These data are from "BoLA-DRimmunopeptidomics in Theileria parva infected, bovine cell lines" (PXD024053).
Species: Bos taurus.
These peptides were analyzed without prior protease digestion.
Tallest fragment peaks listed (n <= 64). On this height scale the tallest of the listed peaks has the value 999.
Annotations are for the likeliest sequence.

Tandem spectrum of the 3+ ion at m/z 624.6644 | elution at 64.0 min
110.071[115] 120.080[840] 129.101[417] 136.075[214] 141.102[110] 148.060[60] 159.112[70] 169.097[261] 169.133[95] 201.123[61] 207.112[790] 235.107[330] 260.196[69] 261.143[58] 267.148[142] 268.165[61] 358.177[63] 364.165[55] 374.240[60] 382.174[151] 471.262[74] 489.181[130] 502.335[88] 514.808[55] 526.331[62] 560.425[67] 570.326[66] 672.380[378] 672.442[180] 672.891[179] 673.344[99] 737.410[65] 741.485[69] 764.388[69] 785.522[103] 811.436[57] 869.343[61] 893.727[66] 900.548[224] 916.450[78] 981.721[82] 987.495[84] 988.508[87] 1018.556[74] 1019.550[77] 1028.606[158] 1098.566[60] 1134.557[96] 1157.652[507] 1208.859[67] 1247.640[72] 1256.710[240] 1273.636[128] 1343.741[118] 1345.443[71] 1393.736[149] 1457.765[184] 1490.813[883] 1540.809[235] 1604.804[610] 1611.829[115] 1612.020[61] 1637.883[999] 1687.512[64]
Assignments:
- 260.20: y2 +LK
- 374.24: y3 +N
- 502.34: y4 +K
- 672.44: y6 +AV
- 785.52: y7 +I
- 900.55: y8 +D
- 1028.61: y9 +Q
- 514.81: y9(2+)
- 1157.65: y10 +E
- 1256.71: y11 +V
- 1343.74: y12 +S
- 672.38: y12(2+)
- 1490.81: y13 +F
- 1637.88: y14 +F
- 235.11: b2 +SF
- 382.17: b3 +F
- 129.10: y1-18
- 570.33: y10-18(2+)
- 737.41: y13-17(2+)
- 364.17: b3-18
- 207.11: a2
- 120.08: immonium F
Peptide call: SFFFSVEQDIAVKNLK, highly likely, 90%
PTMs: none; Elemental formula: C88H134N20O25; Mass error: -6.2 ppm; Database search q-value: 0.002; Neutral mass: 1870.971 Da; Stretches of unproven order: S1-F2, A11-V12, L15-K16